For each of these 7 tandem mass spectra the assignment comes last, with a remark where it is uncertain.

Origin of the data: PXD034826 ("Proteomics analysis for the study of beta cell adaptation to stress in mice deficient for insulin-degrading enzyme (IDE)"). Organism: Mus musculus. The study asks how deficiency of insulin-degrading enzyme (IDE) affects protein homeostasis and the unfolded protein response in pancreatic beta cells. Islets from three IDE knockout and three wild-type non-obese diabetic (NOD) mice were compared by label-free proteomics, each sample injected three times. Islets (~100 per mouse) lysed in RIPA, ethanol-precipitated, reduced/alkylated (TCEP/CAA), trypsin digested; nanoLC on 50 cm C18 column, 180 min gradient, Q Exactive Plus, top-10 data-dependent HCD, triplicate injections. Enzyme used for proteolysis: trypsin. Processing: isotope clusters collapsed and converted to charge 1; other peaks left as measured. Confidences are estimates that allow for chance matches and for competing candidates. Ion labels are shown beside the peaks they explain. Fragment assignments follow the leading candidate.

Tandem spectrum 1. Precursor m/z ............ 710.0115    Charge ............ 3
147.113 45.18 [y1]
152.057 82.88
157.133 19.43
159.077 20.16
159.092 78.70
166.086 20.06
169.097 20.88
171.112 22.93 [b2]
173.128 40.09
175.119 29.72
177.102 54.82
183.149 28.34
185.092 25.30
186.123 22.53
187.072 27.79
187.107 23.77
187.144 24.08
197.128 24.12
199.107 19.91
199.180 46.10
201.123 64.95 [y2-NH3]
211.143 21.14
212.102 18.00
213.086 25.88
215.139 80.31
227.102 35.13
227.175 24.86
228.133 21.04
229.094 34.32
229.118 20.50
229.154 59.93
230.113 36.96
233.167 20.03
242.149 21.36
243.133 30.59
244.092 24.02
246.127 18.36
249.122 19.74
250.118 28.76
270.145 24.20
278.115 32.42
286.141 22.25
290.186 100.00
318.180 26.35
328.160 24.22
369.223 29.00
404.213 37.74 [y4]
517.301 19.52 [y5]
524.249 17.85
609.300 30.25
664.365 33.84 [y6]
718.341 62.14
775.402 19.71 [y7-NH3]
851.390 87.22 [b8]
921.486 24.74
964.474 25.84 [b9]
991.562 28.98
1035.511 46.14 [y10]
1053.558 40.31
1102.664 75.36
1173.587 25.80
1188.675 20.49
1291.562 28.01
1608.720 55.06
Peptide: LGEHN[+0.9840]IDALEGGEQFIDAAK
Certainty: likely

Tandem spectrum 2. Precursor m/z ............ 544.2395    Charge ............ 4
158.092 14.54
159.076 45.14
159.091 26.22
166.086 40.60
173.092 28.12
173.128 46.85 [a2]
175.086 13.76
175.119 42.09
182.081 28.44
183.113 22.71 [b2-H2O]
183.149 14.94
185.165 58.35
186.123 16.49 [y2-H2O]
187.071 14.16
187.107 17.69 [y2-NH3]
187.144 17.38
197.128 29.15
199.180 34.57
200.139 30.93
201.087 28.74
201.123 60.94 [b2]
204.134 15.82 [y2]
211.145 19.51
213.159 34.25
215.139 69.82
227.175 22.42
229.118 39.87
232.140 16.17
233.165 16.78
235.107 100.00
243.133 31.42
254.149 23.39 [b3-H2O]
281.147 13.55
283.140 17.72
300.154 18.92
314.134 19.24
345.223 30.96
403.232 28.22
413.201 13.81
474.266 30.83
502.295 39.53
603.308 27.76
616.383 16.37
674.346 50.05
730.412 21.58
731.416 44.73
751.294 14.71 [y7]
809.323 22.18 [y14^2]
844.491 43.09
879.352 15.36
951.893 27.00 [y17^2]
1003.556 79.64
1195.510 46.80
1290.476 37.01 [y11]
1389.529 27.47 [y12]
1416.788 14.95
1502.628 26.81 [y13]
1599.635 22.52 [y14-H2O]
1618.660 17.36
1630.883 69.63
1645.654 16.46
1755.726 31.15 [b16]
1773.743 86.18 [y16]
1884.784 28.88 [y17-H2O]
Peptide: ISAEGVDIVLDC[+57.0215]LC[+57.0215]GDNTGK with a calcium ion in place of two protons (+37.947 Da); the site is not settled
Certainty: probable

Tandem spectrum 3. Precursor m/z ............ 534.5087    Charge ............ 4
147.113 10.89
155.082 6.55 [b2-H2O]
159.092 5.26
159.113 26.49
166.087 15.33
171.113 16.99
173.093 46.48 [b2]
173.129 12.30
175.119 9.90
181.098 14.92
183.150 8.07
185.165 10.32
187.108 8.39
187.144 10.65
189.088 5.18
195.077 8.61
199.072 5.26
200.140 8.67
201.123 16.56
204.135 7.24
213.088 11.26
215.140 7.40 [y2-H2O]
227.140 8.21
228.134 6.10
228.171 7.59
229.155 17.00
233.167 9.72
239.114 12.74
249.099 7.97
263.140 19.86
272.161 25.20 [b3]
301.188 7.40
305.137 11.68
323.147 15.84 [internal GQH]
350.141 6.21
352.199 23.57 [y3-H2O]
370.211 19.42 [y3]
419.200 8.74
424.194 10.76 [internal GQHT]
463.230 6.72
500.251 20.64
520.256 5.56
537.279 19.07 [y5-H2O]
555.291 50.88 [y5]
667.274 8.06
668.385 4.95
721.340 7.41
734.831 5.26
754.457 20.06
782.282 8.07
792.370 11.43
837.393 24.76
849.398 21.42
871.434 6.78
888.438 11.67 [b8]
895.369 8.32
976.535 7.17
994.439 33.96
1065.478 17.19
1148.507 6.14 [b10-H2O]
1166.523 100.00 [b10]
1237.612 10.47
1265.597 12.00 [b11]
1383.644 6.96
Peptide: TAVIDHHNYDVSDLGQHTL
Certainty: probable
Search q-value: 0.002 | From protein: Dolichyl-diphosphooligosaccharide--protein glycosyltransferase 48 kDa subunit (Ddost, O54734) | Protein's organism: Mus musculus | Peptide ends: one end was not made by the enzyme | Order not fixed by the main ion series: T1-A2, I4-N8, Y9-D10, S12-L14, G15-Q16, H17-L19

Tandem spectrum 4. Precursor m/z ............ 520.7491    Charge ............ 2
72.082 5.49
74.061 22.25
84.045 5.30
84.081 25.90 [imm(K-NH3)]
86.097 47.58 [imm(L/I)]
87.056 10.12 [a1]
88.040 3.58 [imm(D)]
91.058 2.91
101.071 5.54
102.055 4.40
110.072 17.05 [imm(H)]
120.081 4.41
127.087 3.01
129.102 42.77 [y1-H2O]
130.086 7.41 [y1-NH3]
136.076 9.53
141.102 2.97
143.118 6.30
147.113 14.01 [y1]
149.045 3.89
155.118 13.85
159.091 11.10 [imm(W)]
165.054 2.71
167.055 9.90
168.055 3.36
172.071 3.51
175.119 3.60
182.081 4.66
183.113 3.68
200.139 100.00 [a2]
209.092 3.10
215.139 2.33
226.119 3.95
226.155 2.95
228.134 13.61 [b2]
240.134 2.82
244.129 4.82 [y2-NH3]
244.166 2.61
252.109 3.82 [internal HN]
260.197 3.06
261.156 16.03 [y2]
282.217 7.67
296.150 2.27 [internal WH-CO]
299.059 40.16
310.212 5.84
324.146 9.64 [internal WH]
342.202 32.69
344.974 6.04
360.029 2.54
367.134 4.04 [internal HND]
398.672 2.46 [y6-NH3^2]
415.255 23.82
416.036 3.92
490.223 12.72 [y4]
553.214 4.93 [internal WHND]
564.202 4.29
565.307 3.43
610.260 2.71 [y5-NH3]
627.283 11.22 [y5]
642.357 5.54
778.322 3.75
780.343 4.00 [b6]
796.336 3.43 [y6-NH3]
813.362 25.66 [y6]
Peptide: [+57.0215]-GIWHNDNK
Certainty: likely

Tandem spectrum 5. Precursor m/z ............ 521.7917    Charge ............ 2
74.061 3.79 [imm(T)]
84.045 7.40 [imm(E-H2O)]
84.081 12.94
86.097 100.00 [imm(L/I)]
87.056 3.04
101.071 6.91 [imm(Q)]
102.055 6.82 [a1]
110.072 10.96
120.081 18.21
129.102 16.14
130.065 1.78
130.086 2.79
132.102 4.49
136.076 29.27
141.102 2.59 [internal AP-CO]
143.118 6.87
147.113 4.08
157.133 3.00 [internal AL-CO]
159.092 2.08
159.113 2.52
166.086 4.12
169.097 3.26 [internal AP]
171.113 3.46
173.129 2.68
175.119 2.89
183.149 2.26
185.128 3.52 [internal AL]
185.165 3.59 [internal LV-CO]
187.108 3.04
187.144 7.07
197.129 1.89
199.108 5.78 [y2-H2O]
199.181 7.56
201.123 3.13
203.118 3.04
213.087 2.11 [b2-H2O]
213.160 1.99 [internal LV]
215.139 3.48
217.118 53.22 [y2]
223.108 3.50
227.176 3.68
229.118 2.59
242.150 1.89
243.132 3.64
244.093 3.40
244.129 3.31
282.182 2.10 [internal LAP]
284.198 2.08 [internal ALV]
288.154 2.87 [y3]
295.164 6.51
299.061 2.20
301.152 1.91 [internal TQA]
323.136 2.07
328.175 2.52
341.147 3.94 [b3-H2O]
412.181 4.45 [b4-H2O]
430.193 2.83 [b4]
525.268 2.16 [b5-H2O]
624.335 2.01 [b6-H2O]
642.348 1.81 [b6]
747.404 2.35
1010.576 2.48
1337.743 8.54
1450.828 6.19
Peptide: ETQALVLAPT
Certainty: probable
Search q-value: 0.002 | From protein: Eukaryotic initiation factor 4A-II (Eif4a2, P10630) | Protein's organism: Mus musculus | Peptide ends: one end was not made by the enzyme | Order not fixed by the main ion series: E1-A4, L5-V6, P9-T10

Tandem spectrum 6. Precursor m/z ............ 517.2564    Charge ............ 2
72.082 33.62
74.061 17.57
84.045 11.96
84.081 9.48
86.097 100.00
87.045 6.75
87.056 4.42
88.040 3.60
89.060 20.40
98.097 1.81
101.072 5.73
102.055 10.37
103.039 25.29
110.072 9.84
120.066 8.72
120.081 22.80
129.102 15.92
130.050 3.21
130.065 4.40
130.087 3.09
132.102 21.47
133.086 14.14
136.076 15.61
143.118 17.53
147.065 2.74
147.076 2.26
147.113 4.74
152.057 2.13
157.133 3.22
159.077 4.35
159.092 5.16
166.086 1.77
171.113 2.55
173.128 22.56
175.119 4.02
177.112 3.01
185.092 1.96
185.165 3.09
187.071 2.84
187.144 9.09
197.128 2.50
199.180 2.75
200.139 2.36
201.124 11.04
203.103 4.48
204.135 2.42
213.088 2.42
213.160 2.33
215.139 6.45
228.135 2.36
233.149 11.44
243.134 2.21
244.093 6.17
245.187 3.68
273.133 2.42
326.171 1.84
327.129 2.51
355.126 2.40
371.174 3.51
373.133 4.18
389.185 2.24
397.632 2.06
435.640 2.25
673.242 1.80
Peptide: not identified

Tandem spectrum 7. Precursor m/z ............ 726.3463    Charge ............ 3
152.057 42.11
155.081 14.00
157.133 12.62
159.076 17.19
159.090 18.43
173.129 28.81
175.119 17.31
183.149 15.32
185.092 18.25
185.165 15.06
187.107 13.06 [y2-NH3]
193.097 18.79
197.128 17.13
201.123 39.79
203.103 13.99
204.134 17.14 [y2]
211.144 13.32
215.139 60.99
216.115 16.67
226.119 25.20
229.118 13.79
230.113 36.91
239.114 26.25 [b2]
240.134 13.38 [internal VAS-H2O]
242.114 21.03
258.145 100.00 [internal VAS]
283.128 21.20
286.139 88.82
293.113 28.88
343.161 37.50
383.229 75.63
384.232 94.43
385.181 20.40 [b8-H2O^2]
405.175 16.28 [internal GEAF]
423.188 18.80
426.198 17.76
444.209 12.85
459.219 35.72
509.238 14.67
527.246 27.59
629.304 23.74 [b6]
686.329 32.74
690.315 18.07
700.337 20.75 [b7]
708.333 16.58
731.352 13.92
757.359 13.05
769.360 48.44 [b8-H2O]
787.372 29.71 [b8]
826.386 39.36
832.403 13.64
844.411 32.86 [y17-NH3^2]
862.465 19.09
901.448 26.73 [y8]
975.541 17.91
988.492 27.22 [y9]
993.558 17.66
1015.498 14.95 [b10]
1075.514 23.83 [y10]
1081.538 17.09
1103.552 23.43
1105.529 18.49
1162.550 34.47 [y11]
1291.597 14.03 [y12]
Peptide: HTFSGVASVESSSGEAFH[+57.0215]VGK
Certainty: possible
Other contenders: HTFSGVASVESSSGE[+57.0215]AFHVGK (unlikely); HTFSGVASVESSSGEAFHVGK[+57.0215] (unlikely)